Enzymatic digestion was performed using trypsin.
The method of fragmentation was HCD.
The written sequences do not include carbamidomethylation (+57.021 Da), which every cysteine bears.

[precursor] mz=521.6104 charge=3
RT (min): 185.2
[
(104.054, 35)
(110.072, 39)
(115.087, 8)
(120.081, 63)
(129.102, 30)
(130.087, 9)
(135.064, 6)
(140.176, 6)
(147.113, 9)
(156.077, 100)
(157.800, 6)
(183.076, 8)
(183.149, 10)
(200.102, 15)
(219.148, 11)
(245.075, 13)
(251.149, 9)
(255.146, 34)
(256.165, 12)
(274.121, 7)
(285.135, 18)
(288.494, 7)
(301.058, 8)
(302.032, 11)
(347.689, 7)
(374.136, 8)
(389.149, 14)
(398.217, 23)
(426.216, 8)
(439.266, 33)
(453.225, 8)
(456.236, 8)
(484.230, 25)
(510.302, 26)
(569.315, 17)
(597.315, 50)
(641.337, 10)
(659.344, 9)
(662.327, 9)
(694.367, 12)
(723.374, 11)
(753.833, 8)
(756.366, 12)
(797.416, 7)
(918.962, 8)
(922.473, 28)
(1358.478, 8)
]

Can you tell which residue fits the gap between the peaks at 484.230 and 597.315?
The interval measures 113.085 and matches leucine or isoleucine (L/I), residue mass 113.084.

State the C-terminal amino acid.
Histidine [H].

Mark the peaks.
y1 +H (156.077), y2 +V (255.146), y4 +AL (439.266), y5 +A (510.302), y6 +M (641.337), y7 +D (756.366), b2 +AQ (200.102), b4 +FH (484.230), b5 +L (597.315), b6 +P (694.367), b6++ (347.689), b8 +LD (922.473), b2-NH3 (183.076), b8-NH3++ (453.225), a4 (456.236), a5 (569.315), HL internal (251.149), AAL internal (256.165), MAA internal (274.121), FH internal (285.135), DMAA internal (389.149), FHL internal (398.217), immonium M (104.054), immonium H (110.072), immonium F (120.081)

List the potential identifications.
AQFHLPLDMAALVH (secure, 99%)

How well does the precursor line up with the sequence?
The deviation from the calculated m/z of 521.6098 is +1.2 ppm.